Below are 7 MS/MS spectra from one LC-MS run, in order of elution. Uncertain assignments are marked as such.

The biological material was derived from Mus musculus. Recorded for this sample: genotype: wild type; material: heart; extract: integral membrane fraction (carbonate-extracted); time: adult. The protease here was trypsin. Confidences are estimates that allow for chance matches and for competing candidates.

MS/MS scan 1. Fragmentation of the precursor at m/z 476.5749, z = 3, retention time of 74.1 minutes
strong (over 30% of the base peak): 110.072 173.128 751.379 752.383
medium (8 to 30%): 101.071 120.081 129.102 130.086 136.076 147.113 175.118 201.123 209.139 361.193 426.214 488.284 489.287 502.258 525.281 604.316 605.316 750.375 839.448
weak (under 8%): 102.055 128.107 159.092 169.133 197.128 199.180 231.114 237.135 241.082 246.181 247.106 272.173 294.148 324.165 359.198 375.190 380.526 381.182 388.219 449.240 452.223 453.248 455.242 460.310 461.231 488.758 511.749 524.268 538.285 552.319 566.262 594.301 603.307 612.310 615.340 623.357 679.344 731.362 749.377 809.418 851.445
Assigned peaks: imm(H) at 110.072, imm(F) at 120.081, y1-H2O at 129.102, y1-NH3 at 130.086, y1 at 147.113, y2 at 294.148, internal-HVS at 324.165, b6(2+) at 375.190, y10(3+) at 380.526, y3 at 381.182, y4-CH4SO at 388.219, b3 at 426.214, y4 at 452.223, p-CH4SO(3+) at 455.242, b8(2+) at 488.758, b9(2+) at 524.268, b4 at 525.281, y5 at 566.262, b5-H2O at 594.301, b5 at 612.310, y6 at 679.344, b6-H2O at 731.362, b6 at 749.377
Candidate: [+27.9949]-FIHVSHLNASM[+15.9949]K (confidence 80%)

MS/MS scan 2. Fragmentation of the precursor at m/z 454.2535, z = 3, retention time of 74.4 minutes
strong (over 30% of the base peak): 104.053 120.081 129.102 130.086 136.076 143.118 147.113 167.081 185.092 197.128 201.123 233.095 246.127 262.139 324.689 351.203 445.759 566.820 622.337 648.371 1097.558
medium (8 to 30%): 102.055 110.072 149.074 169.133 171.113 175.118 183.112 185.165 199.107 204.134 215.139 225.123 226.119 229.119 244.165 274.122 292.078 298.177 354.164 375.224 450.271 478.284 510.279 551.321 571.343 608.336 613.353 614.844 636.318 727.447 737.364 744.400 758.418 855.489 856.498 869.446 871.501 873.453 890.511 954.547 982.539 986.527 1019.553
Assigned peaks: imm(E) at 102.055, y1-H2O at 129.102, y1-NH3 at 130.086, imm(Y) at 136.076, y1 at 147.113, a2 at 201.123, b2 at 229.119, y2 at 262.139, y3 at 375.224, y7(2+) at 445.759, y8(2+) at 510.279, y9(2+) at 566.820, y5 at 571.343, y10-H2O(2+) at 608.336, y6 at 727.447, b7-H2O at 869.446, y7 at 890.511, b8 at 986.527, y8 at 1019.553
Candidate: [+27.9949]-VTLEYRPVIDK (confidence 55%) or VT[+27.9949]LEYRPVIDK (confidence 30%)

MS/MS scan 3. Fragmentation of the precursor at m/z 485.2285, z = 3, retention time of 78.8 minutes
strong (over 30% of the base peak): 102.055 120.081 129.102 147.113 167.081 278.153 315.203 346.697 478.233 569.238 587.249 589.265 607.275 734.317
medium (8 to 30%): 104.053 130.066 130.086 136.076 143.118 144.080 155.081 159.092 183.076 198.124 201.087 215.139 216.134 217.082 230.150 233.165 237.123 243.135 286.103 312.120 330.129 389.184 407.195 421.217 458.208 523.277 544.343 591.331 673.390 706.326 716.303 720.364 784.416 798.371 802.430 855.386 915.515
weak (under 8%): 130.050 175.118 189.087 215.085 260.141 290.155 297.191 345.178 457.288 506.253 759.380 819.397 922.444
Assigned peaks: a1 at 102.055, imm(M) at 104.053, imm(F) at 120.081, y1-H2O at 129.102, y1-NH3 at 130.086, y1 at 147.113, internal-EA-H2O at 183.076, internal-SK-H2O at 198.124, internal-EA at 201.087, internal-IE-CO at 215.139, internal-SK at 216.134, internal-IE at 243.135, y2-H2O at 260.141, y2 at 278.153, internal-EAE-H2O at 312.120, internal-EAE at 330.129, y3-H2O at 389.184, y3 at 407.195, b4-H2O at 458.208, y4 at 478.233, b5-H2O at 569.238, b5 at 587.249, y5-H2O at 589.265, y5 at 607.275, a6 at 706.326, b6-H2O at 716.303, y6 at 720.364, b6 at 734.317
Candidate: EMSKE[-18.0106]FIEAEMK (confidence 40%) or EMS[-18.0106]KEFIEAEMK (confidence 35%) or E[-18.0106]MSKEFIEAEMK (confidence 15%)

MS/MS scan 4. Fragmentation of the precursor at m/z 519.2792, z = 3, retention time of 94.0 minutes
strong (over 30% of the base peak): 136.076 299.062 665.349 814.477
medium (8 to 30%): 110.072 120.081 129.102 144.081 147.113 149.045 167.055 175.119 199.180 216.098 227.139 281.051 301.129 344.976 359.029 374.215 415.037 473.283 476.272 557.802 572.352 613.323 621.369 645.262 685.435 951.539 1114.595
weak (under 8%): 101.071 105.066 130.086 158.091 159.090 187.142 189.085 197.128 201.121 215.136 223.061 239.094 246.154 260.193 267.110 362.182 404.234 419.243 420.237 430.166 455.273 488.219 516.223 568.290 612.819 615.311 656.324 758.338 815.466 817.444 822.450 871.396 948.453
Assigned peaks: -
Candidate: not identified

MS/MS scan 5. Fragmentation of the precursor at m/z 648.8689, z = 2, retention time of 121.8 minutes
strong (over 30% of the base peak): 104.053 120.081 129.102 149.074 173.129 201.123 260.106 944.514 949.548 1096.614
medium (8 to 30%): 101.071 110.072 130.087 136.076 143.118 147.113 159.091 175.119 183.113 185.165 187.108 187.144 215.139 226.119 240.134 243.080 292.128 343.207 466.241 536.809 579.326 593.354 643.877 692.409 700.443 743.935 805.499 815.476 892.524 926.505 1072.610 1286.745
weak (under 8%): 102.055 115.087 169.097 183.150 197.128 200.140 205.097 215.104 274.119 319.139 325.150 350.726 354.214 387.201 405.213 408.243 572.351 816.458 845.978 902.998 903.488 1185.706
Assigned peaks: imm(F) at 120.081, imm(Y) at 136.076, a2 at 173.129, y1 at 175.119, b2-H2O at 183.113, b2 at 201.123, internal-FG at 205.097, internal-FGS-H2O at 274.119, internal-FGS at 292.128, b4-H2O at 387.201, b4 at 405.213, y4 at 466.241, y5 at 579.326, y6 at 692.409, y7 at 805.499, y8 at 892.524, y9 at 949.548, y10 at 1096.614
Candidate: TVFGSLIIGYAR (confidence 99%)

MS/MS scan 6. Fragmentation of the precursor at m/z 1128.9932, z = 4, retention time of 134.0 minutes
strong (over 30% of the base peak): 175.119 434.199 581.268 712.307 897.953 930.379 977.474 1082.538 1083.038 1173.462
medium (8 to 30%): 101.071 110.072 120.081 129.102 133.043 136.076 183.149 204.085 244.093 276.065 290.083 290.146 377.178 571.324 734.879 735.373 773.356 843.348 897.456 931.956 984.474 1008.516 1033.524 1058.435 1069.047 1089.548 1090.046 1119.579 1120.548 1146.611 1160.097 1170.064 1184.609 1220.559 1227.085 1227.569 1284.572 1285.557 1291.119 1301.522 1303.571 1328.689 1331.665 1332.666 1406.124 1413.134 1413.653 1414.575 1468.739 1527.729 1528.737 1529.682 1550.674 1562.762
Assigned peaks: imm(Q) at 101.071, imm(H) at 110.072, imm(F) at 120.081, imm(C(cam)) at 133.043, y1 at 175.119, internal-DQ at 244.093, internal-DC[+57.0215] at 276.065, internal-C[+71.0371]D at 290.083, y2 at 290.146, y3 at 377.178, y4 at 434.199, y5 at 581.268, y6 at 712.307, b13(2+) at 734.879, b7 at 773.356, y7 at 843.348, b16(2+) at 897.456, b16(2+) isotope at 897.953, y8 at 930.379, b17(2+) at 977.474, b9 at 1033.524, y9 at 1058.435, b19(2+) at 1082.538, b19(2+) isotope at 1083.038, b10 at 1146.611, y10 at 1173.462, b21(2+) at 1227.085, b22(2+) at 1291.119, y11 at 1301.522, b12 at 1331.665, b12 isotope at 1332.666, b13 at 1468.739
Candidate: AREGVMEFLLANHPLDC[+57.0215]PIC[+71.0371]DQGGEC[+57.0215]DLQDQSMMFGSDR (confidence 70%)

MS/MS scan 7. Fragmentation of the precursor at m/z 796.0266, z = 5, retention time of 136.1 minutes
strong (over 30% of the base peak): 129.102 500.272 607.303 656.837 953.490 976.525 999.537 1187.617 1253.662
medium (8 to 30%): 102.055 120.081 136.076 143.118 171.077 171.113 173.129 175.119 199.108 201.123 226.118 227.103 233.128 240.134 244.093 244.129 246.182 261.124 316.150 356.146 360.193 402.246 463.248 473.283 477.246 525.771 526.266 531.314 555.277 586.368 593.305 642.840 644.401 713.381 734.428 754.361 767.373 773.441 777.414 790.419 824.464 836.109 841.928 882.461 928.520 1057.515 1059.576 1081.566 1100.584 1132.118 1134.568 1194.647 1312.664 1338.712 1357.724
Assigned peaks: imm(E) at 102.055, imm(Y) at 136.076, internal-LG-CO at 143.118, internal-LG at 171.113, internal-IS-CO at 173.129, internal-PT at 199.108, internal-IS at 201.123, b3 at 226.118, internal-PE at 227.103, internal-YP-CO at 233.128, internal-NE at 244.093, internal-DK at 244.129, y2 at 246.182, internal-YP at 261.124, internal-PEE at 356.146, internal-PYV at 360.193, b8(2+) at 477.246, y9(2+) at 500.272, b9(2+) at 525.771, y5 at 531.314, internal-PTLNE at 555.277, b10(2+) at 607.303, y6 at 644.401, b11(2+) at 656.837, b12(2+) at 713.381, y7 at 773.441, b13(2+) at 777.414, b7 at 790.419, b21(3+) at 836.109, b14(2+) at 841.928, b8 at 953.490, b16(2+) at 976.525, y9 at 999.537, y10 at 1100.584, b19(2+) at 1132.118, y11 at 1187.617, b21(2+) at 1253.662, b11 at 1312.664, b23(2+) at 1338.712, y13 at 1357.724
Candidate: AGPHK[+57.0215]EIYPYVIQELRPTLNELGISTPEELGLDKV (confidence 40%) or AGPH[+57.0215]KEIYPYVIQELRPTLNELGISTPEELGLDKV (confidence 30%)